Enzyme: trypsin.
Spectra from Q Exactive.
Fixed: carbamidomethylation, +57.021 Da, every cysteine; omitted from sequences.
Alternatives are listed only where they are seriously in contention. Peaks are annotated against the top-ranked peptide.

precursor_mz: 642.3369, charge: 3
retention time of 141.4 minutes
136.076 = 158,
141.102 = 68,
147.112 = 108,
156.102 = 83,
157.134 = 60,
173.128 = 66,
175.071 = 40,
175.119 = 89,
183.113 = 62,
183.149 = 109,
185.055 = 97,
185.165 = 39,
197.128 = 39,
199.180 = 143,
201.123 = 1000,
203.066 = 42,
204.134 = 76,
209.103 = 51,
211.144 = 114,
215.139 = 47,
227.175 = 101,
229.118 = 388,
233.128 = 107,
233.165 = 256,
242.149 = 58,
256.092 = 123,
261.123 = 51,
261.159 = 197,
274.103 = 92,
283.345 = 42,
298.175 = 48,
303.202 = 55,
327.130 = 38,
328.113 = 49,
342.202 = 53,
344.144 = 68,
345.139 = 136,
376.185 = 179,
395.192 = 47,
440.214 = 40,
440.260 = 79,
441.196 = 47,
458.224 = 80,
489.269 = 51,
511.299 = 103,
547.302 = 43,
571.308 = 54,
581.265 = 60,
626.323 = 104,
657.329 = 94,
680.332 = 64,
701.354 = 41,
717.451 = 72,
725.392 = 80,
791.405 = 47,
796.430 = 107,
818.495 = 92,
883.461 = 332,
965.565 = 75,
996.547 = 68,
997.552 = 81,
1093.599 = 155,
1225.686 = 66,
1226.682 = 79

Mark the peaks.
- y1, 147.112
- y2, 204.134
- y3, 303.202
- y4, 440.260
- y5, 511.299
- y6, 626.323
- y7, 725.392
- y8, 796.430
- y9, 883.461
- y10, 996.547
- y11, 1093.599
- y11 2+, 547.302
- b2, 229.118
- b3, 376.185
- b4, 489.269
- a2, 201.123
- int PL-CO, 183.149
- int LL-CO, 199.180
- int AH, 209.103
- int PL, 211.144
- int LL, 227.175
- int IF-CO, 233.165
- int IF, 261.159
- int PLS, 298.175
- int DDP, 328.113
- int LLD, 342.202
- int LDD, 344.144
- int LDDP, 441.196
- y10 13C, 997.552

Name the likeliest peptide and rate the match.
- DIFLLDDPLSAVDAHVGK | confident, 99%